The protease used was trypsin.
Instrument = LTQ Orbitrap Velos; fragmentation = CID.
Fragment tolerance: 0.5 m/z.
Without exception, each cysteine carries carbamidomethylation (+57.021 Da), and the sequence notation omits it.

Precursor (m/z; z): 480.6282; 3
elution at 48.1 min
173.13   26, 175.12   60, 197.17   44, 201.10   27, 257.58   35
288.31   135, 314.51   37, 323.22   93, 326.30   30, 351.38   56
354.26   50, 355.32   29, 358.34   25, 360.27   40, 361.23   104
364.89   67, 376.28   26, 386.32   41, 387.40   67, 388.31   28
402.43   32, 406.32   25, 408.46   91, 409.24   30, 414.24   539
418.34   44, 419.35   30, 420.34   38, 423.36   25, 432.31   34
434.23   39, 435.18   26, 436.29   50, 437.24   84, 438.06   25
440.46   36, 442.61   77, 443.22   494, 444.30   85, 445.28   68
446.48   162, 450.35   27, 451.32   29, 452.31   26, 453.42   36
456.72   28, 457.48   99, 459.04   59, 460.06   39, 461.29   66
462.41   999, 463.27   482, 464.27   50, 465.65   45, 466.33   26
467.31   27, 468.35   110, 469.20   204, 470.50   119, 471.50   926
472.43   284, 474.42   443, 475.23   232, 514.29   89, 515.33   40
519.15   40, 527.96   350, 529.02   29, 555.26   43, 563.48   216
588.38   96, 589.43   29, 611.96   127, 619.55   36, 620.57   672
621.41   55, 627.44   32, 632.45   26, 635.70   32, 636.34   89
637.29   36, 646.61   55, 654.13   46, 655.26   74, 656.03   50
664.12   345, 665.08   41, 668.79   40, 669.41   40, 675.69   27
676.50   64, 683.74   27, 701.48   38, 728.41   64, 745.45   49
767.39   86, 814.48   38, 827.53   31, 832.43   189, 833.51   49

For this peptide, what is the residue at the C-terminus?
Arginine, R.

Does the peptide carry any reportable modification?
No, there is none to report.

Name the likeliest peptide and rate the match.
LSNAVKVTLGPKGR
Probability: 99%

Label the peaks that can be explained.
* 175.12 = y(1)
* 360.27 = y(3)
* 457.48 = y(4)
* 514.29 = y(5)
* 627.44 = y(6)
* 728.41 = y(7)
* 827.53 = y(8)
* 527.96 = y(10)++
* 563.48 = y(11)++
* 620.57 = y(12)++
* 664.12 = y(13)++
* 443.22 = y(13)+++
* 201.10 = b(2)
* 386.32 = b(4)
* 468.35 = b(5)-NH3
* 414.24 = y(8)++ or y(12)+++
* 515.33 = y(5) isotope

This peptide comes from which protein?
Chaperonin GroEL (groEL, P0C923), residues 22 to 35.

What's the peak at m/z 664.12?
At m/z 664.12: y(13)++, corresponding to the last 13 residues (SNAVKVTLGPKGR), charge 2+.

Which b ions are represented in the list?
b2 and b4.